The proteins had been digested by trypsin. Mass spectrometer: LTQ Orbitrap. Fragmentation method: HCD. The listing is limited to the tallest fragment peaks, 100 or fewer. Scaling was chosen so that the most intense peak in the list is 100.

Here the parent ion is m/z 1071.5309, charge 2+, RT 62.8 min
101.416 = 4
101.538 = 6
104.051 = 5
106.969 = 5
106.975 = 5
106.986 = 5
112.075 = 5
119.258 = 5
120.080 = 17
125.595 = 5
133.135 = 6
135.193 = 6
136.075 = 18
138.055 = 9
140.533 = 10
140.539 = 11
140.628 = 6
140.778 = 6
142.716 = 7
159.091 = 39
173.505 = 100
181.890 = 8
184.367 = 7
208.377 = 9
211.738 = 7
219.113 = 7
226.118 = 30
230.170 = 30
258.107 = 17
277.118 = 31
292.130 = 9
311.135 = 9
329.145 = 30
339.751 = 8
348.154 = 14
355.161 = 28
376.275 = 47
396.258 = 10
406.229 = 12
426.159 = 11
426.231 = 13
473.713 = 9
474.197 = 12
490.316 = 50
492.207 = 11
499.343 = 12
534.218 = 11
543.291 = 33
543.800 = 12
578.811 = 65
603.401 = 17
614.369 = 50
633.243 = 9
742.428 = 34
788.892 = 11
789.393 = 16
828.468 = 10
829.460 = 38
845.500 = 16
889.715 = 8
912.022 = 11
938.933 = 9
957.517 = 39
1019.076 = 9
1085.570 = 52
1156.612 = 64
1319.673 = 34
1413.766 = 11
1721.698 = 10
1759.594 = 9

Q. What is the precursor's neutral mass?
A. Computed: 2141.047 Da. Method: (m/z − 1.00728) × 2.

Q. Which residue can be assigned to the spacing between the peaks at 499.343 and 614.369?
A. The distance between the peaks is 115.026, which fits the residue mass of aspartate (D), 115.027.

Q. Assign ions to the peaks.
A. b3 +(tmt)-GIV (499.343); b4 +D (614.369); b5 +Q (742.428); b6 +S (829.460); b7 +Q (957.517); b8 +Q (1085.570); b9 +A (1156.612); b10 +Y (1319.673); internal-QEA-H2O (311.135); internal-QEA (329.145); internal-EAF (348.154); internal-AYQE (492.207); imm. F (120.080); imm. Y (136.075); tag ion (230.170)

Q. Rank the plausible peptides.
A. (tmt)-GIVDQSQQAYQEAFEIS [99%]

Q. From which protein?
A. 14-3-3 protein zeta/delta (YWHAZ, P63104), residues 140 to 156.

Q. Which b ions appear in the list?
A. b3, b4, b5, b6, b7, b8, b9 and b10.

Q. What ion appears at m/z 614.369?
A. m/z 614.369: b4, the first 4 residues (GIVD), charge 1+.